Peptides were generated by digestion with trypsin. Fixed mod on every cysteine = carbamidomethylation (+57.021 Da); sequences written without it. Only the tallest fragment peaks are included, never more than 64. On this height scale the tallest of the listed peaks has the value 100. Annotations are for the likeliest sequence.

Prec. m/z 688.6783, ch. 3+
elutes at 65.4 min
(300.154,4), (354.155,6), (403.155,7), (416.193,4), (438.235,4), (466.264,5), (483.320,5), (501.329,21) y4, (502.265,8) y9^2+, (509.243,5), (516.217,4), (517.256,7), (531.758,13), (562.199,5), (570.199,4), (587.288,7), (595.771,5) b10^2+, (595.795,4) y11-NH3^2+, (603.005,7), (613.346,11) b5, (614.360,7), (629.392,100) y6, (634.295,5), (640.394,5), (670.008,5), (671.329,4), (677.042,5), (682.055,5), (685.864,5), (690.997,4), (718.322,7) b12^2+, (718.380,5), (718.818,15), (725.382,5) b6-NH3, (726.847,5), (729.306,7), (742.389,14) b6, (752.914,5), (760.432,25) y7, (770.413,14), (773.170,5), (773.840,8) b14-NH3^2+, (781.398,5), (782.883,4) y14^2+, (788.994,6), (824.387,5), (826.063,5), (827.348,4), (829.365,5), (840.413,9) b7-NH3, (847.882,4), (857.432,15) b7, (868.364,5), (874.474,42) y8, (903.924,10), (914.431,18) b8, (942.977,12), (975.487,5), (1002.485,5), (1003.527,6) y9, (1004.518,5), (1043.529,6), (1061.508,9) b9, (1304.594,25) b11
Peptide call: KEIELEDGFENMGAQIIK
Conf.: 50%
Other contenders: KEIELEDGFENMGAQLIK - 50%
The sequence fits with Ile and with Leu.
Precursor neutral mass: 2063.013 Da